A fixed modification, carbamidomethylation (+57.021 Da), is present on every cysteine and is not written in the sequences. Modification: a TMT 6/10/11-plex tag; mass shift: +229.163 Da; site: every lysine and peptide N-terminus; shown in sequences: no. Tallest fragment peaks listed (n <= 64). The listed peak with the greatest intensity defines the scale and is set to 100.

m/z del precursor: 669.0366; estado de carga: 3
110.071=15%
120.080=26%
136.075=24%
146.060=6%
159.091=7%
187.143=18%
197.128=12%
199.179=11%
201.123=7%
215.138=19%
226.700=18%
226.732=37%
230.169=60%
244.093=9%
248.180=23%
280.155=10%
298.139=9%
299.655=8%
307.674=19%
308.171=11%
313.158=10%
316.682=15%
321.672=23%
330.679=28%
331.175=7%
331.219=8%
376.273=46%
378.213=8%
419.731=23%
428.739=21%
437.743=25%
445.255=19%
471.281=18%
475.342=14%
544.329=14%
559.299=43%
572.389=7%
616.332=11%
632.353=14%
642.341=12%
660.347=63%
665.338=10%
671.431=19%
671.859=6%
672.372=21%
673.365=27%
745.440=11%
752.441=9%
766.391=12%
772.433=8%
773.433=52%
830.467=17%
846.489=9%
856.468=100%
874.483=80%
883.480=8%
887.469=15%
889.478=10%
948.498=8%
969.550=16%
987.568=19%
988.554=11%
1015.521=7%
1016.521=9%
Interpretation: TNVEVDQIESWVK
Conf.: 90%
Modified residues: only the fixed ones
Elemental formula: C84[13C]8H147N19[15N]2O28
Calculated mass: 2004.0934 Da
Mass error: -2.7 ppm
Matched intensity: 19%
Peak identities: 159.091 Imm-W, 230.169 cleaved tag, 331.219 b1, 376.273 y1, 445.255 b2, 475.342 y2, 544.329 b3, 673.365 b4, 772.433 b5, 887.469 b6, 1015.521 b7, 1016.521 b7 iso1

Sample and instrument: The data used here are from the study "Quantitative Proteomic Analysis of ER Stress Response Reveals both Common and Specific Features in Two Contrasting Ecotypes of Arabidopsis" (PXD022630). This sample is of Arabidopsis thaliana origin. Sample conditions: material: whole seedlings. Enzyme: trypsin. MS2 spectra: HCD, acquired on Q Exactive.